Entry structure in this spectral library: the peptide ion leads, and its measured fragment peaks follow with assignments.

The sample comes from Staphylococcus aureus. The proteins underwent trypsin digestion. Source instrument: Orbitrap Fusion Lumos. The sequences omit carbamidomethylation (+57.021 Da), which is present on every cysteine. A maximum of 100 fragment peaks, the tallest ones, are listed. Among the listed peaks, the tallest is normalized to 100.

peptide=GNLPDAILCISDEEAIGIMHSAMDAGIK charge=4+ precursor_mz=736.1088
110.071 = 1% = imm(H),
120.080 = 9%,
127.050 = 4%,
129.102 = 5% = y1-18,
130.086 = 4% = y1-17,
133.043 = 5% = imm(C(cam)),
136.075 = 6%,
143.117 = 2%,
147.112 = 7% = y1,
155.045 = 6% = b2-17,
157.133 = 4% = AI-28 internal,
172.071 = 30% = b2,
173.127 = 2% = IS-28 internal,
185.129 = 3% = AI internal,
187.108 = 2%,
187.143 = 3%,
198.683 = 2%,
199.180 = 3%,
201.123 = 3% = IS internal,
203.067 = 4% = SD internal,
213.086 = 5% = PD internal,
213.158 = 2%,
233.164 = 7%,
240.135 = 4%,
245.077 = 4% = DE internal,
246.127 = 8% = LC-28 internal,
257.160 = 3% = a3,
261.160 = 6%,
274.121 = 10% = LC internal,
284.124 = 19% = PDA internal,
285.156 = 4% = b3,
332.108 = 5% = SDE internal,
369.213 = 7%,
374.124 = 3%,
388.256 = 14% = y4,
397.208 = 13% = LPDA internal,
461.149 = 5% = SDEE internal,
465.229 = 4% = y9^2,
476.180 = 4% = CISD internal,
482.296 = 3%,
510.291 = 7% = PDAIL internal,
532.190 = 6%,
551.241 = 4% = b6-17,
568.272 = 5% = b6,
645.276 = 5%,
664.339 = 6% = b7-17,
670.323 = 5% = PDAILC internal,
672.850 = 1%,
681.357 = 9% = b7,
705.359 = 5% = y7,
707.855 = 7% = y14^2,
708.372 = 8%,
733.355 = 4%,
783.403 = 4%,
792.391 = 20% = y8,
805.293 = 4%,
826.356 = 4%,
836.908 = 5% = y16^2,
837.428 = 8%,
872.459 = 4%,
894.422 = 7% = y17^2,
912.473 = 4%,
928.931 = 4% = y18-18^2,
929.448 = 32% = y9,
937.934 = 8% = y18^2,
940.463 = 4%,
954.483 = 7% = b9,
985.469 = 9% = y19-18^2,
995.482 = 5%,
1026.571 = 6%,
1060.496 = 31% = y10,
1062.490 = 5%,
1067.559 = 5% = b10,
1074.485 = 5% = y20^2,
1075.014 = 5%,
1084.491 = 5%,
1097.601 = 10%,
1173.584 = 8% = y11,
1210.702 = 9%,
1211.721 = 4%,
1230.597 = 100% = y12,
1343.678 = 37% = y13,
1414.703 = 6% = y14,
1616.660 = 4%,
1874.860 = 49% = y18,
1987.923 = 17% = y19
P(correct): 99%

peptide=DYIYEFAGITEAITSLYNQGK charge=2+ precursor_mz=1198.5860
120.080 = 8% = imm(F),
129.101 = 6% = y1-18,
136.075 = 17% = imm(Y),
147.113 = 7% = y1,
175.119 = 6%,
178.270 = 11%,
185.127 = 9%,
199.179 = 16%,
201.124 = 11%,
213.158 = 6%,
215.137 = 8%,
227.175 = 21%,
229.118 = 9%,
237.259 = 6%,
243.133 = 9%,
251.102 = 18% = a2,
258.109 = 12%,
265.123 = 7%,
270.610 = 7%,
277.154 = 11%,
279.097 = 35% = b2,
293.114 = 15%,
298.214 = 9%,
300.158 = 10%,
303.533 = 7%,
315.163 = 8% = y3-17,
335.150 = 16%,
350.969 = 9%,
368.966 = 7%,
371.193 = 11%,
392.183 = 19% = b3,
399.222 = 9%,
403.147 = 8%,
440.180 = 11% = YEF internal,
446.237 = 21% = y4,
461.200 = 12%,
464.195 = 12%,
470.266 = 9%,
484.278 = 20%,
509.274 = 12%,
549.523 = 9%,
577.274 = 29%,
609.297 = 21% = y5,
614.354 = 12%,
638.309 = 9%,
658.418 = 10%,
684.282 = 16% = b5,
723.407 = 10%,
760.356 = 13%,
809.420 = 20% = y7,
831.353 = 10% = b6,
839.813 = 11%,
849.365 = 13%,
884.160 = 11%,
896.395 = 100%,
910.447 = 25% = y8,
911.459 = 29%,
950.518 = 10%,
959.420 = 12% = b8,
1011.436 = 27%,
1023.531 = 12% = y9,
1031.779 = 15%,
1063.557 = 15%,
1124.498 = 15%,
1277.697 = 16%,
1310.585 = 79%,
1324.667 = 37% = y12,
1406.742 = 40%,
1458.854 = 20%,
1494.773 = 26% = y14,
1558.811 = 25%,
1572.652 = 24%,
1573.698 = 29%,
1632.190 = 14%,
1671.884 = 17%,
1701.692 = 27%,
1702.741 = 30%,
1703.712 = 15%,
1800.818 = 17%,
1801.756 = 16%
P(correct): 99%

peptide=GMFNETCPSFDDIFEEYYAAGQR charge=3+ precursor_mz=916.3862
120.080 = 35% = imm(F),
136.075 = 21% = imm(Y),
161.074 = 2% = a2,
175.118 = 12% = y1,
186.087 = 2% = GQ internal,
189.068 = 3% = b2,
235.108 = 3% = SF internal,
241.081 = 2% = EE-18 internal,
244.093 = 4% = NE internal,
249.123 = 8% = FE-28 internal,
259.092 = 5% = EE internal,
262.118 = 6% = FN internal,
265.118 = 2%,
277.118 = 16% = FE internal,
286.152 = 3% = y2-17,
299.138 = 4% = YY-28 internal,
303.176 = 3% = y2,
326.146 = 3%,
327.132 = 4% = YY internal,
343.172 = 3% = y3-17,
349.099 = 2%,
360.199 = 26% = y3,
369.176 = 3%,
378.130 = 4% = FDD internal,
391.162 = 3% = FNE internal,
404.146 = 2%,
406.161 = 8% = FEE internal,
414.209 = 4% = y4-17,
429.179 = 2%,
431.236 = 37% = y4,
447.187 = 13% = PSFD internal,
465.164 = 2% = SFDD internal,
474.196 = 3%,
485.246 = 3% = y5-17,
491.219 = 3%,
492.206 = 2% = FNET internal,
502.274 = 55% = y5,
516.207 = 5%,
544.201 = 8%,
562.214 = 38% = PSFDD internal,
569.227 = 2% = FEEY internal,
579.225 = 9% = b5,
607.225 = 2%,
629.293 = 2%,
645.236 = 4%,
647.305 = 8%,
657.288 = 4%,
662.261 = 3% = b6-18,
663.252 = 6% = b6-17,
665.337 = 81% = y6,
675.298 = 9% = PSFDDI internal,
680.273 = 7% = b6,
722.246 = 15%,
804.346 = 2%,
805.268 = 9%,
807.333 = 2%,
811.373 = 3% = y7-17,
816.423 = 3%,
822.301 = 8% = b7-18,
823.286 = 18%,
828.401 = 83% = y7,
835.334 = 4%,
840.303 = 14% = b7,
939.433 = 9% = y8-18,
951.404 = 5%,
952.391 = 3%,
957.443 = 76% = y8,
982.407 = 2%,
986.531 = 3%,
1006.375 = 3% = b9-18,
1055.586 = 2%,
1062.437 = 2%,
1068.472 = 11% = y9-18,
1080.452 = 8%,
1086.486 = 78% = y9,
1133.594 = 2%,
1152.636 = 7%,
1154.439 = 2% = b10-17,
1171.448 = 2% = b10,
1197.537 = 2%,
1215.544 = 3% = y10-18,
1216.532 = 4% = y10-17,
1217.553 = 2%,
1233.554 = 100% = y10,
1346.640 = 12% = y11,
1383.507 = 3% = b12-18,
1384.486 = 3% = b12-17,
1401.509 = 21% = b12,
1403.525 = 3%,
1461.659 = 9% = y12,
1479.591 = 2%,
1496.591 = 4% = b13-18,
1497.569 = 7% = b13-17,
1514.597 = 10% = b13,
1516.581 = 3%,
1576.695 = 11% = y13,
1723.757 = 5% = y14,
1810.799 = 2% = y15,
1906.873 = 2%,
1907.836 = 3% = y16
P(correct): 99%